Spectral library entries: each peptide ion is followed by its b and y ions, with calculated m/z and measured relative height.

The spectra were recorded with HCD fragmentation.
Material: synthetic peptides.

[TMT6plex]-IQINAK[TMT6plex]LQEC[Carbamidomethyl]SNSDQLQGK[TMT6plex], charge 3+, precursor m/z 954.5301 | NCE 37
343.254 76 b1
376.276 37 y1
433.297 100 y2
471.313 72 b2
561.356 74 y3
563.871 45 b6++
584.397 24 b3
620.413 25 b7++
674.440 35 y4
684.442 32 b8++
698.440 22 b4
748.964 29 b9++
769.477 15 b5
802.498 47 y5
828.979 13 b10++
872.495 8 b11++
917.525 12 y6
929.516 14 b12++
973.032 4 b13++
1004.557 14 y7
1030.546 38 b14++
1047.057 4 y14++
1082.575 4 y15++
1094.575 12 b15++
1118.600 8 y8
1126.735 9 b6
1139.597 6 y16++
1151.117 5 b16++
1196.139 5 y17++
1205.632 8 y9
1215.147 4 b17++
1239.819 4 b7
1243.657 2 b18++
1260.168 7 y18++
1365.663 9 y10
1494.706 5 y11
1496.920 2 b9

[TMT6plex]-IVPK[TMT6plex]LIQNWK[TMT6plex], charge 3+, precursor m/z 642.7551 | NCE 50
343.254 100 b1
376.276 32 y1
442.323 51 b2
448.820 12 b4++
505.362 7 b5++
561.904 2 b6++
562.355 17 y2
625.934 2 b7++
676.398 14 y3
742.971 2 y8++
804.457 9 y4
896.633 3 b4
917.541 5 y5
1030.625 3 y6

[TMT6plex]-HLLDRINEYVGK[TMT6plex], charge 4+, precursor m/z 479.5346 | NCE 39
184.118 2 b1++
217.152 1 y2++
240.660 1 b2++
288.847 1 b5+++
364.556 5 b7+++
367.229 17 b1
376.276 12 y1
407.570 6 b8+++
432.766 7 b5++
433.297 100 y2
480.313 7 b2
489.308 2 b6++
532.366 21 y3
546.330 25 b7++
604.353 1 y8++
610.851 76 b8++
661.867 2 y9++
692.383 11 b9++
695.429 1 y4
708.424 4 b4
718.409 2 y10++

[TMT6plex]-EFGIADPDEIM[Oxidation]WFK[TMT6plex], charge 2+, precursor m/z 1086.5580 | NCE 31
359.213 19 b1
376.276 16 y1
506.281 9 b2
523.344 13 y2
563.303 13 b3
676.387 20 b4
709.423 11 y3
747.424 14 b5
856.459 4 y4
862.451 100 b6
969.543 2 y5
1074.531 11 b8
1098.586 6 y6
1203.573 6 b9
1310.665 31 y8
1316.657 5 b10
1425.692 3 y9
1496.729 4 y10
1666.835 2 y12

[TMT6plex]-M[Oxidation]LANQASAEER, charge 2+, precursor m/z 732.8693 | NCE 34
175.119 75 y1
304.162 100 y2
377.206 29 b1
490.290 13 b2
504.241 6 y4
561.327 12 b3
591.273 12 y5
662.310 11 y6
675.370 10 b4
790.369 7 y7
803.428 6 b5
874.465 9 b6
904.412 24 y8
975.449 23 y9
1088.533 26 y10
1161.577 11 b9

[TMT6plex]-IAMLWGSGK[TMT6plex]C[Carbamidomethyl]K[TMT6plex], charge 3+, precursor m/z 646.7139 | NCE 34
343.254 66 b1
376.276 28 y1
414.291 40 b2
447.286 5 y3++
475.797 18 y4++
519.312 18 y5++
536.306 17 y2
545.332 42 b3
547.823 40 y6++
640.863 75 y7++
658.416 50 b4
697.405 38 y8++
701.918 10 b9++
762.925 28 y9++
781.933 7 b10++
798.444 100 y10++
844.495 13 b5
901.517 6 b6
950.586 3 y4
988.549 5 b7
1037.618 4 y5
1094.639 14 y6
1280.719 5 y7

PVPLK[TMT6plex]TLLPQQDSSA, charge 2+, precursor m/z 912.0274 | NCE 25
197.128 7 b2
294.181 2 b3
407.265 1 b4
507.205 8 y5
546.373 4 b8++
594.900 2 b9++
635.263 2 y6
722.958 3 b11++
732.316 100 y7
764.523 8 b5
780.472 4 b12++
813.967 24 y13++
823.988 4 b13++
845.400 15 y8
865.571 5 b6
867.504 4 b14++
978.655 19 b7
1059.532 2 y10
1091.739 79 b8
1316.850 2 b10
1416.790 1 y11
1626.926 3 y13

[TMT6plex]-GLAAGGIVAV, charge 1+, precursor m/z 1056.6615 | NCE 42
189.123 2 y2
287.192 81 b1
400.276 100 b2
471.313 84 b3
542.350 36 b4
599.371 47 b5
656.393 81 b6
769.477 13 b7
868.545 3 b8

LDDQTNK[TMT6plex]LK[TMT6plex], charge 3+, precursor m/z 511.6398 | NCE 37
229.118 24 b2
344.145 10 b3
376.276 64 y1
423.812 24 y3++
480.834 59 y4++
489.360 40 y2
531.358 100 y5++
595.387 50 y6++
652.901 69 y7++
710.414 70 y8++

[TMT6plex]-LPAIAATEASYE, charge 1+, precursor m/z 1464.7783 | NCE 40
311.124 2 y2
343.254 100 b1
440.307 22 b2
511.344 52 b3
624.428 22 b4
695.465 16 b5
766.502 6 b6
867.550 2 b7
996.593 2 b8

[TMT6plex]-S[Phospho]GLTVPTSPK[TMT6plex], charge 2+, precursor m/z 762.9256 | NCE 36
376.276 30 y1
397.169 15 b1
454.190 3 b2
473.328 100 y2
560.361 33 y3
567.274 9 b3
661.408 10 y4
758.461 96 y5
767.390 2 b5
857.529 8 y6
958.577 5 y7

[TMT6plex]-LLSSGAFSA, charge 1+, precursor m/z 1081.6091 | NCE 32
177.087 1 y2
324.155 3 y3
343.254 100 b1
456.338 86 b2
539.246 1 y6
543.370 56 b3
626.278 1 y7
630.402 31 b4
687.424 50 b5
739.362 2 y8
758.461 81 b6
905.529 43 b7
992.561 21 b8

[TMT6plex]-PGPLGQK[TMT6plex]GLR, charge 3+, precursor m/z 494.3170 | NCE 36
175.119 100 y1
288.203 4 y2
345.224 7 y3
351.745 3 y4++
384.244 56 b2
444.285 6 y6++
481.297 7 b3
549.353 22 y8++
568.863 23 b7++
577.864 25 y9++
594.381 16 b4
597.374 52 b8++
651.403 13 b5
653.916 57 b9++
779.461 5 b6
887.562 8 y6
1097.699 9 y8
1154.721 16 y9

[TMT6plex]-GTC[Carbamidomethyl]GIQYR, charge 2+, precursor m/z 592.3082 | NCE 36
175.119 77 y1
287.192 6 b1
338.182 6 y2
388.239 8 b2
449.216 4 y7++
466.241 5 y3
548.270 14 b3
605.291 95 b4
636.346 12 y5
718.376 100 b5
796.377 23 y6
846.434 93 b6
897.425 19 y7
1009.497 27 b7